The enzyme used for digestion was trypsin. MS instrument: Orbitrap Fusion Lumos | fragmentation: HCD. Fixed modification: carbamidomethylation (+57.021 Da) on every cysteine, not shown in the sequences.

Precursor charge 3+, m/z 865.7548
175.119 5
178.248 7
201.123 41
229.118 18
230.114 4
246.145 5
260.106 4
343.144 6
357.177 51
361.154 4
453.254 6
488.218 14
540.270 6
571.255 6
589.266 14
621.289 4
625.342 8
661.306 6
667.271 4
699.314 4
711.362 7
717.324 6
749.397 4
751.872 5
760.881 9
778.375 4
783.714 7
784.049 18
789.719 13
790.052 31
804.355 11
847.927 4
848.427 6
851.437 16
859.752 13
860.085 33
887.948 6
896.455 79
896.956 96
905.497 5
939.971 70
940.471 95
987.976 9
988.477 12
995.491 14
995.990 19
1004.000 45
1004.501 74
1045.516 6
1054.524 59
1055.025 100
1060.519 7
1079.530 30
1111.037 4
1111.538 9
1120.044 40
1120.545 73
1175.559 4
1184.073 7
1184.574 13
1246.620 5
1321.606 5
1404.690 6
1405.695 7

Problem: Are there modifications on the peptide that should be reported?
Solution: No.

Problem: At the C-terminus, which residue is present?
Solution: Arginine [R].

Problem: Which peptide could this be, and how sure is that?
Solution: DIQMTQSPSSVSASVGDRVTITCR - 99%

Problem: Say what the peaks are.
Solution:
1055.025,y20^2 iso1
896.956,y17^2 iso1
940.471,y18^2 iso1
896.455,y17^2
1004.501,y19^2 iso1
1120.545,y21^2 iso1
939.971,y18^2
1054.524,y20^2
357.177,b3
1004.000,y19^2
201.123,a2
1120.044,y21^2
860.085,parent-17^3
790.052,y22^3 iso1
995.990,y19-17^2 iso1
229.118,b2
589.266,b5
995.491,y19-17^2
488.218,b4
789.719,y22^3
859.752,parent-18^3
1184.574,y22^2 iso1
804.355,b7
1111.538,y21-17^2
711.362,y13^2
1060.519,y9-17
1184.073,y22^2
1405.695,y13-17 iso1
343.144,internal QMT-18
1404.690,y13-17
571.255,b5-18
848.427,y16^2 iso1
1045.516,y20-18^2
887.948,y17-17^2
453.254,y7^2
717.324,b6
175.119,y1
905.497,y7
1246.620,y11-17
230.114,internal TQ
847.927,y16^2
260.106,internal QM
699.314,b6-18
1175.559,y22-17^2
361.154,internal QMT
1111.037,y21-18^2
749.397,y6